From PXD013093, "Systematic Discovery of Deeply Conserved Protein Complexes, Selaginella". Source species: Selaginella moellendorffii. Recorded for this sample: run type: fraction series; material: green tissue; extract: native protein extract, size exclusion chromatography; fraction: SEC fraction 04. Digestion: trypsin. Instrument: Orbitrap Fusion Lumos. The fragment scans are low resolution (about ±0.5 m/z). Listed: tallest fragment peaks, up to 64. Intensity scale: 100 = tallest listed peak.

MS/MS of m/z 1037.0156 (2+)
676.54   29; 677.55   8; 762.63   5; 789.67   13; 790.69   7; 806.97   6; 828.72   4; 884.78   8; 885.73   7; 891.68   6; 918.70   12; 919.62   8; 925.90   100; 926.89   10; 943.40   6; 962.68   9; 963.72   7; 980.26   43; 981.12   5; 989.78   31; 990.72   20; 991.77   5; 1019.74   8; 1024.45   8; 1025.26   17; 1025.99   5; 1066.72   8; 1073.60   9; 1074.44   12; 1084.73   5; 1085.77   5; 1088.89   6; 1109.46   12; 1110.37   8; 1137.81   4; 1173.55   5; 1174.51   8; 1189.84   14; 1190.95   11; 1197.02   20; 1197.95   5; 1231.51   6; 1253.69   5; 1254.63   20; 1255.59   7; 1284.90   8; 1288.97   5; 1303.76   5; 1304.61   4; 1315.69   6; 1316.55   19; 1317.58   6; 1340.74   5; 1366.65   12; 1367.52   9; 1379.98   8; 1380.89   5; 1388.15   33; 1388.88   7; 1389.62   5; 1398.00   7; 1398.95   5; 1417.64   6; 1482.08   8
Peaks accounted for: y6+ at 676.54, y7+ at 789.67, y8+ at 918.70, y9+ at 989.78, y10+ at 1088.89, y11+ at 1189.84, y12+ at 1288.97, b9+ at 1084.73, b11+ at 1284.90, b12+ at 1398.00, b9-H2O+ at 1066.72, b10-H2O+ at 1137.81, y6+ 13C at 677.55, y7+ 13C at 790.69, y8+ 13C at 919.62, y9+ 13C at 990.72, y11+ 13C at 1190.95, b12+ 13C at 1398.95
Peptide call: EELYSYVTVAELPAEGFR
Assignment confidence: good
Chemical formula: C95H141N21O31 | Calculated monoisotopic mass: 2072.0102 Da | Mass error: +3.1 ppm | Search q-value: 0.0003 | From protein: 60S ribosomal protein L31 (SELMODRAFT_138327, D8SF05) | Residues: 93-110 | Species: Selaginella moellendorffii | Precursor neutral mass: 2072.017 Da